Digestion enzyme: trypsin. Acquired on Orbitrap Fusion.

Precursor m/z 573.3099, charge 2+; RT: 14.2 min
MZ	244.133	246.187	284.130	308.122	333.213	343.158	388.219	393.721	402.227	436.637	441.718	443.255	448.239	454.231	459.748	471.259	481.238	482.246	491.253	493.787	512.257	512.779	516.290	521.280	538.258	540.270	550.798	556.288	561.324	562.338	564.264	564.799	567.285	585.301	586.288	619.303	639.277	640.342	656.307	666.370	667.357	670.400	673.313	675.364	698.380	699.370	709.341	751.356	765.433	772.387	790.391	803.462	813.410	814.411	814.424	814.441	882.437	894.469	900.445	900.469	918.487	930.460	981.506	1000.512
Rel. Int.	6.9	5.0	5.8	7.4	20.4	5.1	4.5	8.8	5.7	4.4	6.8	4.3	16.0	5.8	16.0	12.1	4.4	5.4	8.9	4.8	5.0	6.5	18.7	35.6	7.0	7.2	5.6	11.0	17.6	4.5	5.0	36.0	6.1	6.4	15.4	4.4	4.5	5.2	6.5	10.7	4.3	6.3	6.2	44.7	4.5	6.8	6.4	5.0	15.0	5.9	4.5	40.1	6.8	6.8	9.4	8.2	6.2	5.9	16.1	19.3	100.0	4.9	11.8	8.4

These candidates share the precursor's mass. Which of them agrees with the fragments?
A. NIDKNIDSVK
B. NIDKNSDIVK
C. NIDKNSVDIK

A, that is, NIDKNIDSVK. Ion types: b and y; matched: 14 for A, 11 for B and 10 for C.

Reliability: 99%
Fragment matches:
ion	m/z
y3	333.213
y4	448.239
y5	561.324
y6	675.364
y7	803.462
y8	918.487
y8(2+)	459.748
y9(2+)	516.290
b3	343.158
b4	471.259
b5	585.301
b6	698.380
b7	813.410
b8	900.445
y7-NH3(2+)	393.721
y8-H2O	900.469
b4-NH3	454.231
b5-H2O	567.285
b8-H2O	882.437
b8-H2O(2+)	441.718
b9-H2O	981.506
b9-H2O(2+)	491.253
precursor-NH3(2+)	564.799
b7 M+1	814.411